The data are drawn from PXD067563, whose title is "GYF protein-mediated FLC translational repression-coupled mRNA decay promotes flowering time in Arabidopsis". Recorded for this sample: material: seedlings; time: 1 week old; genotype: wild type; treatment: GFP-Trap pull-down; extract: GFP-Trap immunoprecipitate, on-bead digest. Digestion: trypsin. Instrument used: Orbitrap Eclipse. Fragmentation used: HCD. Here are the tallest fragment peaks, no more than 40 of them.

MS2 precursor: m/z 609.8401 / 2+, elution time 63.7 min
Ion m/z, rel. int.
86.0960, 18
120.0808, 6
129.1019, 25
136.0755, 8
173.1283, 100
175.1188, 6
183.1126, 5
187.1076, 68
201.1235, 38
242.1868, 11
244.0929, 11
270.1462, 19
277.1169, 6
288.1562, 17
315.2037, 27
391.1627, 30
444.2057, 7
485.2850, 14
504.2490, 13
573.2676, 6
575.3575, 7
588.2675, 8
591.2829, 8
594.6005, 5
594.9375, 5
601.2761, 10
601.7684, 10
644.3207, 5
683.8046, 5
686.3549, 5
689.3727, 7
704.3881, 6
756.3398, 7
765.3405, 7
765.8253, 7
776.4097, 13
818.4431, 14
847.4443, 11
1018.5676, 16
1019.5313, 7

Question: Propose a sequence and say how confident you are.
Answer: SLSINEFLKPA
Match confidence: 0.99

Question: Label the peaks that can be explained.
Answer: 86.0960 immonium L/I, 120.0808 immonium F, 173.1283 a2, 183.1126 b2-H2O, 187.1076 y2, 201.1235 b2, 242.1868 internal-LK, 244.0929 internal-NE, 270.1462 b3-H2O, 277.1169 internal-EF, 288.1562 b3, 315.2037 y3, 391.1627 internal-NEF, 504.2490 internal-INEF, 575.3575 y5, 644.3207 b6, 818.4431 y7, 1018.5676 y9